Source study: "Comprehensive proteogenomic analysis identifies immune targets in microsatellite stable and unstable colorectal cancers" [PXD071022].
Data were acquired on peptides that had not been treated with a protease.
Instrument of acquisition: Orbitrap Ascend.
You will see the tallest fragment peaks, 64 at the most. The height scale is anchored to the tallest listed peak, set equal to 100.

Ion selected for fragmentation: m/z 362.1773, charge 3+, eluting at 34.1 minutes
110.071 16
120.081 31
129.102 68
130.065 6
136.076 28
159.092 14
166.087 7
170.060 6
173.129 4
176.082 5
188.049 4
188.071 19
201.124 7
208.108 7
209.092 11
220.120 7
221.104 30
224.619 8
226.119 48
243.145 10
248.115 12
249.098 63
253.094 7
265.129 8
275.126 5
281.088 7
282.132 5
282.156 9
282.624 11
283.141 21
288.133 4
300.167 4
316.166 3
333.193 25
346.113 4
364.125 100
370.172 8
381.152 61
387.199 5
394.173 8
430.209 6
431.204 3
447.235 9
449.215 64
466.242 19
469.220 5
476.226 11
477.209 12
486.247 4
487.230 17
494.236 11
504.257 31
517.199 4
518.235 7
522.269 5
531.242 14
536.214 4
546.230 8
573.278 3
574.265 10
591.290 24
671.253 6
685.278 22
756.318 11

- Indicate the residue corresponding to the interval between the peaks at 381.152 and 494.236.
  The separation is 113.084, consistent with leucine or isoleucine (L/I) at residue mass 113.084.

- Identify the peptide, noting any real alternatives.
  QHDISGNKW
Match confidence: confident
Runners-up: n/a

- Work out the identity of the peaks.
  110.071 -> H immonium; 159.092 -> W immonium; 173.129 -> internal IS-CO; 201.124 -> internal IS; 243.145 -> internal NK; 248.115 -> b2-H2O; 249.098 -> b2-NH3; 253.094 -> internal HD; 282.132 -> b5-H2O 2+; 282.624 -> b5-NH3 2+; 300.167 -> internal GNK; 316.166 -> y2-NH3; 333.193 -> y2; 364.125 -> b3-NH3; 381.152 -> b3; 387.199 -> internal SGNK; 430.209 -> y3-NH3; 447.235 -> y3; 466.242 -> a4; 476.226 -> b4-H2O; 477.209 -> b4-NH3; 486.247 -> y4-H2O; 487.230 -> y4-NH3; 494.236 -> b4; 504.257 -> y4; 573.278 -> y5-H2O; 574.265 -> y5-NH3; 591.290 -> y5

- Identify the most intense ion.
  The peak at m/z 364.125 comes from b3-NH3, that is, the first 3 residues (QHD), charge 1+ after loss of ammonia.

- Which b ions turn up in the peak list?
  b3 and b4.

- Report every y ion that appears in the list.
  y2, y3, y4 and y5.

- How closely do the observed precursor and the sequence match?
  The theoretical m/z is 362.1772, which gives an error of +0.3 ppm.